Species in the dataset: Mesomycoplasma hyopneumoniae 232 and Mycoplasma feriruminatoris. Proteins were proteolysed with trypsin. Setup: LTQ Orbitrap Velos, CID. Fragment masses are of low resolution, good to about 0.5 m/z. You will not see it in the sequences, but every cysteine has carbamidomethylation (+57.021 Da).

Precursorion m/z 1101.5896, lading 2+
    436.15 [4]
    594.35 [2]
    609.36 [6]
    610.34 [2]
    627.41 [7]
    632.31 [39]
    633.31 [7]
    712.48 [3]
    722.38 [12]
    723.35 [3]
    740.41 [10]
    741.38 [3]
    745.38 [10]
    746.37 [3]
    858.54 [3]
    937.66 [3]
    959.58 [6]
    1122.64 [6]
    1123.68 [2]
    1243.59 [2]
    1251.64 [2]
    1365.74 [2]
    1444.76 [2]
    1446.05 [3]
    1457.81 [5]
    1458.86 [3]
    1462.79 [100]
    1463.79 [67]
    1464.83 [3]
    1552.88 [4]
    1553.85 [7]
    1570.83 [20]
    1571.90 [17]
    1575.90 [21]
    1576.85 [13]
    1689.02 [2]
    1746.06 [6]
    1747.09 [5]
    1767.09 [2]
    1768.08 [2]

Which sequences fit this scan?
ASGLQGLLPNEYTLLPVSSDK
Reliability: 99%

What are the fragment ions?
436.15 y4 | 609.36 b7-H2O | 627.41 b7 | 632.31 y6 | 633.31 y6 isotope | 712.48 a8 | 722.38 b8-H2O | 740.41 b8 | 741.38 b8 isotope | 745.38 y7 | 746.37 y7 isotope | 858.54 y8 | 937.66 y17²⁺ | 959.58 y9 | 1122.64 y10 | 1123.68 y10 isotope | 1243.59 b12 | 1251.64 y11 | 1365.74 y12 | 1444.76 y13-H2O | 1457.81 b14 | 1458.86 b14 isotope | 1462.79 y13 | 1463.79 y13 isotope | 1552.88 b15-H2O | 1553.85 b15-NH3 | 1570.83 b15 | 1571.90 b15 isotope | 1575.90 y14 | 1576.85 y14 isotope | 1689.02 y15 | 1746.06 y16 | 1747.09 y16 isotope | 1767.09 b17 | 1768.08 b17 isotope

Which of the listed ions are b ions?
b7, b8, b12, b14, b15 and b17.

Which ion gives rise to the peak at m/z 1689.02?
You are looking at y15 at m/z 1689.02, which corresponds to the last 15 residues (LLPNEYTLLPVSSDK), charge 1+.